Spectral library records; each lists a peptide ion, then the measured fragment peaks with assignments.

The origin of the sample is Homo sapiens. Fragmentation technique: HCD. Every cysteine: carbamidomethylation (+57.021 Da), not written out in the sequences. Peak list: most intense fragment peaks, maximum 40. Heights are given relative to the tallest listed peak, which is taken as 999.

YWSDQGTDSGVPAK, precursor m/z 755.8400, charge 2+
(129.10,113) (y1-H2O)
(130.06,144)
(130.09,55) (y1-NH3)
(132.08,100)
(133.04,67)
(136.08,585) (imm. Y)
(141.10,34) (internal PA-CO)
(147.11,148) (y1)
(159.09,236) (imm. W)
(169.10,95) (internal PA)
(187.09,123)
(187.11,30)
(191.08,889)
(200.10,23)
(203.06,22) (internal SD)
(203.10,149)
(218.15,89) (y2)
(277.13,23)
(297.19,33) (y3-H2O)
(315.20,999) (y3)
(320.12,57)
(322.15,527) (a2)
(350.15,400) (b2)
(437.18,24) (b3)
(471.29,24) (y5)
(558.32,130) (y6)
(646.62,57)
(646.96,26)
(737.30,23)
(829.33,65)
(831.42,214) (y9)
(847.34,63)
(920.91,62)
(941.46,23) (y10-H2O)
(942.45,121) (y10-NH3)
(959.48,78) (y10)
(1074.50,82) (y11)
(1143.54,45)
(1144.52,26)
(1161.53,478) (y12)
Est. probability: 0.90

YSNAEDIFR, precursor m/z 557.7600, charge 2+
(110.07,184)
(119.05,44)
(120.08,72) (imm. F)
(129.10,236)
(132.10,51)
(136.08,999) (imm. Y)
(157.13,202)
(175.12,233) (y1)
(178.09,176)
(185.13,362)
(199.18,54)
(201.12,65)
(215.14,47)
(223.11,301) (a2)
(243.14,88)
(251.10,65) (b2)
(298.21,81)
(301.13,51)
(314.17,325)
(322.19,87) (y2)
(346.61,44)
(354.19,45)
(356.22,45)
(427.26,71)
(435.27,356) (y3)
(455.27,44)
(529.33,44)
(550.30,267) (y4)
(679.34,239) (y5)
(750.38,235) (y6)
(757.40,64)
(832.39,43)
(847.40,191) (y7-NH3)
(864.43,357) (y7)
(865.42,163)
(934.44,74)
(951.46,283) (y8)
(952.45,69)
(1074.03,49)
(1098.87,48)
Est. probability: 0.99

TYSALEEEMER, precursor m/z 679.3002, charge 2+
(101.07,81)
(102.06,76) (imm. E)
(110.07,139)
(116.07,140)
(120.08,217)
(129.10,216)
(130.09,38)
(136.08,557) (imm. Y)
(147.11,84)
(159.09,41)
(175.12,197) (y1)
(185.17,44)
(199.18,39)
(215.14,47)
(216.10,80)
(235.12,42)
(237.12,999) (a2)
(251.10,78) (internal YS)
(260.20,101)
(265.12,254) (b2)
(273.12,87)
(334.14,45) (b3-H2O)
(338.13,77)
(340.15,91)
(352.15,97) (b3)
(392.19,75)
(405.17,64) (b4-H2O)
(420.19,112)
(504.28,38)
(564.25,92) (y4)
(633.32,93)
(662.35,92)
(680.92,46)
(693.29,195) (y5)
(822.33,257) (y6)
(912.48,116)
(935.41,229) (y7)
(1006.45,194) (y8)
(1093.48,615) (y9)
(1130.57,44)
Est. probability: 0.99

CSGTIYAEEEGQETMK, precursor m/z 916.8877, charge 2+
(129.10,134) (y1-H2O)
(133.04,323) (a1)
(136.08,117) (imm. Y)
(138.05,98)
(147.11,157) (y1)
(157.06,168)
(189.09,532)
(220.07,291) (a2)
(248.07,419) (b2)
(254.15,105)
(260.12,132)
(274.09,104)
(274.12,86)
(278.15,108) (y2)
(287.08,162) (b3-H2O)
(305.09,277) (b3)
(341.18,163)
(361.12,94)
(370.12,93)
(378.14,110) (a4)
(379.20,157) (y3)
(388.13,999) (b4-H2O)
(406.14,519) (b4)
(473.22,187)
(491.23,159) (a5)
(501.21,313) (b5-H2O)
(508.24,162) (y4)
(519.22,104) (b5)
(636.29,96)
(664.27,89) (b6-H2O)
(693.32,342) (y6)
(822.37,233) (y7)
(951.41,280) (y8)
(1080.45,388) (y9)
(1151.49,652) (y10)
(1296.53,86) (y11-H2O)
(1314.55,979) (y11)
(1427.64,245) (y12)
(1428.62,159)
(1586.70,102)
Est. probability: 0.99

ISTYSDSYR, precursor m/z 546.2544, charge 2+
(136.08,101) (imm. Y)
(155.12,37)
(159.08,35)
(173.13,280) (a2)
(175.12,87) (y1)
(183.11,75) (b2-H2O)
(189.09,29) (internal ST)
(201.12,208) (b2)
(219.11,35)
(237.12,213) (internal TY-CO)
(265.12,57) (internal TY)
(266.15,43)
(284.16,183) (b3-H2O)
(288.13,27)
(334.14,35)
(338.18,37) (y2)
(361.22,29)
(395.67,34) (y6^2)
(406.66,29)
(415.67,159)
(425.21,294) (y3)
(437.19,409) (y7-H2O^2)
(471.70,109)
(480.71,30) (y8-H2O^2)
(537.76,52)
(540.24,157) (y4)
(563.28,156)
(627.27,811) (y5)
(676.36,83)
(790.34,618) (y6)
(804.42,42)
(830.33,67)
(873.37,48) (y7-H2O)
(877.41,27)
(891.38,926) (y7)
(942.39,182)
(960.41,87) (y8-H2O)
(961.40,44) (y8-NH3)
(978.42,999) (y8)
(988.40,37)
Est. probability: 0.99